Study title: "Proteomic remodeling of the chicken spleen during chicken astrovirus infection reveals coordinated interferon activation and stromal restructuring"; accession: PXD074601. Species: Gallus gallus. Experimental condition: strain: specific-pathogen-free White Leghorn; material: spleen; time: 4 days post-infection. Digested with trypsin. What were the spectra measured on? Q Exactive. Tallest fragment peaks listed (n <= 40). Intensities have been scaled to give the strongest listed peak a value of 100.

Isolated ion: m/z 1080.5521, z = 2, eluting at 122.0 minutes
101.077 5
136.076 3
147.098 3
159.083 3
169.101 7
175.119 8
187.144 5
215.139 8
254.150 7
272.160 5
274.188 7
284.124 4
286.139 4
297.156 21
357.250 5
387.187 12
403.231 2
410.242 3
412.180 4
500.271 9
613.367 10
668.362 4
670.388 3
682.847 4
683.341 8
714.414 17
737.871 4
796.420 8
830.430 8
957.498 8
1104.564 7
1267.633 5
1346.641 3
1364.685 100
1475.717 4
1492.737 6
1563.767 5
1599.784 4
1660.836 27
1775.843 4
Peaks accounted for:
y1: 175.119
y2: 274.188
y3: 403.231
y5: 613.367
y6: 714.414
y8: 957.498
y9: 1104.564
y10: 1267.633
y11: 1364.685
y11^2: 682.847
y12: 1492.737
y13: 1563.767
y14: 1660.836
y15: 1775.843
b2: 215.139
b3: 272.160
b5: 500.271
b7: 668.362
b8: 796.420
y12-NH3: 1475.717
y12-H2O^2: 737.871
b3-H2O: 254.150
a2: 187.144
int. DPA: 284.124
int. GLD: 286.139
int. PAQ: 297.156
int. TGLD: 387.187
int. DPAQ: 412.180
immonium Y: 136.076
Peptide: ITGLDPAQPYFQDTPIEVR (prob. 99%)
Backbone bonds with an ion: 15 of 18
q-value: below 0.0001